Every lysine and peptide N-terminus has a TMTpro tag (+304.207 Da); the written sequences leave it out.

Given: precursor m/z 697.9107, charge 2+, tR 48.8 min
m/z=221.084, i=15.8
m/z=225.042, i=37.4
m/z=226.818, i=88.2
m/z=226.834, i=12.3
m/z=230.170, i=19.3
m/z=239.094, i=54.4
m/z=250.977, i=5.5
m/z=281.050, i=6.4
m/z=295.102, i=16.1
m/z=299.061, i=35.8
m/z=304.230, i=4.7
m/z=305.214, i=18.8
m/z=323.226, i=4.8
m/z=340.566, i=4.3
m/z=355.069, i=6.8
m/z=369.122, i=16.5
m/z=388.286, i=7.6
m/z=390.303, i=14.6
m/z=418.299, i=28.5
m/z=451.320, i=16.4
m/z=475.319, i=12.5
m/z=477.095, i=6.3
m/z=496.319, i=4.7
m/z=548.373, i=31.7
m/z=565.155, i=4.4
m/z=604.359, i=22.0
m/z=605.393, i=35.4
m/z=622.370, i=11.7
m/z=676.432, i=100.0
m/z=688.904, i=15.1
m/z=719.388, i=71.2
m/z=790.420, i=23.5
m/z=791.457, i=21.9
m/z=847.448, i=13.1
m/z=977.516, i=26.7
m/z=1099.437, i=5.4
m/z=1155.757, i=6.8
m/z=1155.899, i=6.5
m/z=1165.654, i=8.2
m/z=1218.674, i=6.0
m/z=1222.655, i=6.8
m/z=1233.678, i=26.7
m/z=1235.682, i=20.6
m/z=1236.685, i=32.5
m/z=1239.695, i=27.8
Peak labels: 451.320 y1 | 548.373 y2 | 605.393 y3 | 676.432 y4 | 791.457 y5 | 977.516 y7 | 418.299 b1 | 475.319 b2 | 604.359 b3 | 719.388 b4 | 790.420 b5 | 847.448 b6 | 390.303 a1 | 688.904 prec-H2O++ | 305.214 intact tag
Peptide call: LGEN[Deamidated]AGPK (99%)
PTMs: deamidation on N4
Formula: C49[13C]14H105N11[15N]4O19
Theoretical neutral mass: 1393.8062 Da
Mass error: +0.4 ppm
Share of listed intensity explained: 47%
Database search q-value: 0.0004
Source protein: Energy-dependent translational throttle protein EttA (ettA, Q6MNC7)
Position in protein: 542-549
Observed mass: 1393.807 Da
Order not shown by the fragments: none

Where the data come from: Proteins were subjected to digestion with trypsin. Source instrument: Orbitrap Fusion Lumos.